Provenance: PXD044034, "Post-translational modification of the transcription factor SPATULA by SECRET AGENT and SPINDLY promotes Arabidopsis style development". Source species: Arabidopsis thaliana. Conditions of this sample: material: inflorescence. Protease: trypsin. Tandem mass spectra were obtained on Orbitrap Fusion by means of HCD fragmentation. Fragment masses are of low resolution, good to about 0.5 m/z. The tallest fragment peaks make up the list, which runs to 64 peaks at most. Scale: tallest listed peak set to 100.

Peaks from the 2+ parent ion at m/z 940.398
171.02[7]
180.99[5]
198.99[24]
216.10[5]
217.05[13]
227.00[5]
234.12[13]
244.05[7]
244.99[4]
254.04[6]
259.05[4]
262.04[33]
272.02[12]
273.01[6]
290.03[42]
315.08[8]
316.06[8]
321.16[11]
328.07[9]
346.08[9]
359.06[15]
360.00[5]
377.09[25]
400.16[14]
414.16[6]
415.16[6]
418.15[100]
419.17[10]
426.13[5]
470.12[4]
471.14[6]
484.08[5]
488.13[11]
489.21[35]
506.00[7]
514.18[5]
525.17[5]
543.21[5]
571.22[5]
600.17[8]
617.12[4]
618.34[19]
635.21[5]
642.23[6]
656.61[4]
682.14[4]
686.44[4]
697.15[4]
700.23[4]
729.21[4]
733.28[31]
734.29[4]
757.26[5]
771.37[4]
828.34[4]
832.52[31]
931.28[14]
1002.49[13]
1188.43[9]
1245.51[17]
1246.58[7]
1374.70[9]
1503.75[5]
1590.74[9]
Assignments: y2 +SK 234.12, y3 +S 321.16, y4 +P 418.15, y5 +A 489.21, y6 +E 618.34, y7 +D 733.28, y8 +V 832.52, y10 +AV 1002.49, y12 +GE 1188.43, y13 +G 1245.51, y14 +E 1374.70, y15 +E 1503.75, y16 +S 1590.74, b2 +C[Carbamidomethyl]E 290.03, b3 +S 377.09, b4 +E 506.00, b5 +E 635.21, y2-18 216.10, y2-17 217.05, y4-18 400.16, y5-18 471.14, y6-18 600.17, b2-18 272.02, b3-18 359.06, b4-18 488.13, b5-18 617.12, a2 262.04, b3-18 M+1 360.00, y4 M+1 419.17, y7 M+1 734.29, y13 M+1 1246.58
Ranked matches:
  C[Carbamidomethyl]ESEEGGEAVVDEAPSSK | firm
Molecular formula: C74H118N20O35S
Calculated mass: 1878.7789 Da
Share of listed intensity explained: 72%
Backbone bonds with an ion: 13 of 17
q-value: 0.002
Neutral mass: 1878.781 Da
Specificity: one end was not made by the enzyme